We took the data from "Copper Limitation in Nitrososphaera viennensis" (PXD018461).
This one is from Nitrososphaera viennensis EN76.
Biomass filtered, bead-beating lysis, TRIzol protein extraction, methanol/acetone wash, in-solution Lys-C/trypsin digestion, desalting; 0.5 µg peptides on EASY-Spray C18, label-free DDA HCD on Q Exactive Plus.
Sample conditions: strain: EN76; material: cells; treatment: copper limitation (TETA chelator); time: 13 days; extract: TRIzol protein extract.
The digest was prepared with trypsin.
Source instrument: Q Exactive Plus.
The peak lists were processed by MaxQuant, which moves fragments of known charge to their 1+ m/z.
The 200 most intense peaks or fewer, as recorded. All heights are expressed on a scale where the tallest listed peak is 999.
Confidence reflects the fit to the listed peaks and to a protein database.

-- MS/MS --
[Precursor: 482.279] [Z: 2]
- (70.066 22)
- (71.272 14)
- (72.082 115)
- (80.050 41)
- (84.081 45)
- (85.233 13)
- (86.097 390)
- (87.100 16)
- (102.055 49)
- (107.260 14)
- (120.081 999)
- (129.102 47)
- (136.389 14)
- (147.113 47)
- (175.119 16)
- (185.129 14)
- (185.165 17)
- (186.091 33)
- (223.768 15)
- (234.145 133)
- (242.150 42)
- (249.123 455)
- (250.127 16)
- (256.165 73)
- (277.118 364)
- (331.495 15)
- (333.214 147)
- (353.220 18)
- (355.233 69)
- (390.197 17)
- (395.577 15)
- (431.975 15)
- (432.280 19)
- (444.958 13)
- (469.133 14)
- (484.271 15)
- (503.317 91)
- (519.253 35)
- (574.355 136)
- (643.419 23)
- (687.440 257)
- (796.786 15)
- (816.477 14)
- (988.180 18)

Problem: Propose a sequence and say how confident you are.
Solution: FELAAVVSK
Assignment confidence: 0.99
Alternatives: -

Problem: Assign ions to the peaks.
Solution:
  72.082 imm(V)
  84.081 imm(K-NH3)
  86.097 imm(L/I)
  87.100 imm(L/I) iso1
  102.055 imm(E)
  120.081 imm(F)
  129.102 y1-H2O
  147.113 y1
  185.129 internal-LA
  234.145 y2
  242.150 internal-AAV
  249.123 a2
  250.127 a2 iso1
  256.165 internal-LAA
  277.118 b2
  333.214 y3
  355.233 internal-LAAV
  390.197 b3
  432.280 y4
  503.317 y5
  574.355 y6
  687.440 y7
  816.477 y8

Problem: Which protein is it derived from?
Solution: Anhydromevalonate phosphate decarboxylase (NVIE_013060, A0A060HPR1), residues 34 to 42.

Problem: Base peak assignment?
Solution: m/z 120.081 represents imm(F), namely the immonium ion of phenylalanine.